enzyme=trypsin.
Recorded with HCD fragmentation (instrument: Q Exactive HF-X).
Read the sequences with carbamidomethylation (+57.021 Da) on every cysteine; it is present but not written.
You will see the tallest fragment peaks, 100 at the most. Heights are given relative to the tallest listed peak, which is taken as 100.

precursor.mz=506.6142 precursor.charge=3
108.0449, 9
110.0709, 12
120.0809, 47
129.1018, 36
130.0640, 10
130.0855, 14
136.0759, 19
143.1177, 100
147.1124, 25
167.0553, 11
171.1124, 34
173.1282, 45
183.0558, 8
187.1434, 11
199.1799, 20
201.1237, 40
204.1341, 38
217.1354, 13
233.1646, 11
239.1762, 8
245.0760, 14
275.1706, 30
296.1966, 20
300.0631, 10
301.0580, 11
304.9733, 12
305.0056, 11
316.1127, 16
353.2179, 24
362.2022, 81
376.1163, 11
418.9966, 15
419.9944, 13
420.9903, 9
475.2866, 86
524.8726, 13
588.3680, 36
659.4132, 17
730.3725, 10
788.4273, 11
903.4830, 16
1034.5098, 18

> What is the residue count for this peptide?
Peptide length = 15 residues.

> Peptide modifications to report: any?
Nope.

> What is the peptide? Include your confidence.
1. GIISIMDEAIISAGK 99%

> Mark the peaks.
147.1124 [y1] | 204.1341 [y2] | 275.1706 [y3] | 362.2022 [y4] | 475.2866 [y5] | 588.3680 [y6] | 659.4132 [y7] | 903.4830 [y9] | 1034.5098 [y10] | 171.1124 [b2] | 730.3725 [b7] | 129.1018 [y1-H2O] | 130.0855 [y1-NH3] | 353.2179 [b4-H2O] | 143.1177 [a2] | 173.1282 [IS-CO internal] | 201.1237 [IS internal] | 245.0760 [DE internal] | 316.1127 [DEA internal] | 376.1163 [MDE internal]